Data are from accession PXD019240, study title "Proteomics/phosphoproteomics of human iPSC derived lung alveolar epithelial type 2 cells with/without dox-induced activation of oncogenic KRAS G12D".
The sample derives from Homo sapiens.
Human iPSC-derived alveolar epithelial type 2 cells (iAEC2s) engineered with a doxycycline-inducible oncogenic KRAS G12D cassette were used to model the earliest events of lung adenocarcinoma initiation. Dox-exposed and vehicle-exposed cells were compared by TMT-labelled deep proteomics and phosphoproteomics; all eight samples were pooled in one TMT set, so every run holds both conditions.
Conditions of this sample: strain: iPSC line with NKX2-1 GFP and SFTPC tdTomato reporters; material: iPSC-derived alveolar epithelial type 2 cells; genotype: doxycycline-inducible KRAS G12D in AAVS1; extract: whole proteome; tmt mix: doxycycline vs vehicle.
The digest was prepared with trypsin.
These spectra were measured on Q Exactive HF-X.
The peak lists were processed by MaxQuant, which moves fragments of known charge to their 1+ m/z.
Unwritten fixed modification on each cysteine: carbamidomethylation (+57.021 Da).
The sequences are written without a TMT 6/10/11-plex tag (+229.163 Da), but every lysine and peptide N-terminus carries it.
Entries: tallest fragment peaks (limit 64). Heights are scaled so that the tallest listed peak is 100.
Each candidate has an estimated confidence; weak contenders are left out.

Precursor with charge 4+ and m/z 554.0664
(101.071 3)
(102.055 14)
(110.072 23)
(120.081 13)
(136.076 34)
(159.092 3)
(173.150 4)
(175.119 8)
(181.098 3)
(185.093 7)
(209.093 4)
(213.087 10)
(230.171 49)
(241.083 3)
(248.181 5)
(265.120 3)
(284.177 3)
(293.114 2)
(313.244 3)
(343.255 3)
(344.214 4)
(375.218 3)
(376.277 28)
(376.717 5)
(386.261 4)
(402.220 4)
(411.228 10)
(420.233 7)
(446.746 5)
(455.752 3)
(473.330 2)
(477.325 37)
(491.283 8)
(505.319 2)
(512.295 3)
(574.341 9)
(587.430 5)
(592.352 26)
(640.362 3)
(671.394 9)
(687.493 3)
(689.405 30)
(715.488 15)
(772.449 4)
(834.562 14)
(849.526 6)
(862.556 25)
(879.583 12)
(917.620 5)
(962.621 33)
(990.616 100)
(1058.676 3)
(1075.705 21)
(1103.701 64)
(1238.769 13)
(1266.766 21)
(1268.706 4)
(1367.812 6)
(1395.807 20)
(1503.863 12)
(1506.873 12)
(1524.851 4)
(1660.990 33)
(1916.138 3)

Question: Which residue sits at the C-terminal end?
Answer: Lysine, written K.

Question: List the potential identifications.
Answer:
#1 KQFQLYEEPDTK, probability 0.99

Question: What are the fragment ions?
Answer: 376.277 is y1, 477.325 is y2, 592.352 is y3, 689.405 is y4, 587.430 is b1, 715.488 is b2, 862.556 is b3, 990.616 is b4, 1103.701 is b5, 1266.766 is b6, 1395.807 is b7, 1524.851 is b8, 574.341 is y3-H2O, 671.394 is y4-H2O, 687.493 is a2, 834.562 is a3, 962.621 is a4, 1075.705 is a5, 1238.769 is a6, 1367.812 is a7, 185.093 is int PD-CO, 213.087 is int PD, 265.120 is int YE-CO, 293.114 is int YE, 101.071 is Q immonium, 102.055 is E immonium, 120.081 is F immonium, 136.076 is Y immonium, 230.171 is tag ion